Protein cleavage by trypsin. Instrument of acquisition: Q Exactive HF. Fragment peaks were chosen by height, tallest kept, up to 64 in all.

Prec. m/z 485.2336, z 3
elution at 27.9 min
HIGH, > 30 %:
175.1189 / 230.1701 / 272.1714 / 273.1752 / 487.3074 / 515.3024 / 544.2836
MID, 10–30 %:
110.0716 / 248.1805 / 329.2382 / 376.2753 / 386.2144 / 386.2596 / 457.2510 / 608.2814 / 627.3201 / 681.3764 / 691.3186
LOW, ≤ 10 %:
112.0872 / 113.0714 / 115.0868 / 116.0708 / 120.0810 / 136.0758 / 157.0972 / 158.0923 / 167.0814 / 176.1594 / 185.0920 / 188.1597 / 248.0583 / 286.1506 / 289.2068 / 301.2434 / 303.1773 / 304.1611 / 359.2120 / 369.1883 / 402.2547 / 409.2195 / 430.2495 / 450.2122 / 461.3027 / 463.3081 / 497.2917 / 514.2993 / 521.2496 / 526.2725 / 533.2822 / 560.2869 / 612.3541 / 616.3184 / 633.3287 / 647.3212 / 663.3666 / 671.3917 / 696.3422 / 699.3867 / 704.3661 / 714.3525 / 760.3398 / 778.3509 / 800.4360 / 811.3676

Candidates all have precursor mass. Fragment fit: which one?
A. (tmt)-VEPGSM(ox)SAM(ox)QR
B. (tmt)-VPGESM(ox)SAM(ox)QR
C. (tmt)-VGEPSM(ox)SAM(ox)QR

Result: C, (tmt)-VGEPSM(ox)SAM(ox)QR. Matched b and y fragment ions: 8 for A, 8 for B and 10 for C.

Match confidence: 0.99
Labelled peaks: 112.0872 is imm(R-17) | 157.0972 is int(PS-28) | 158.0923 is y1-17 | 167.0814 is int(PS-18) | 175.1189 is y1 | 185.0920 is int(PS) | 230.1701 is cleaved tag | 286.1506 is y2-17 | 301.2434 is a1 | 303.1773 is y2 | 329.2382 is b1 | 386.2144 is y3-64 | 386.2596 is b2 | 450.2122 is y3 | 457.2510 is y4-64 | 487.3074 is a3 | 497.2917 is b3-18 | 515.3024 is b3 | 521.2496 is y4 | 544.2836 is y5-64 | 608.2814 is y5 | 612.3541 is b4 | 671.3917 is a5 | 681.3764 is b5-18 | 691.3186 is y6-64 | 699.3867 is b5 | 778.3509 is y7-64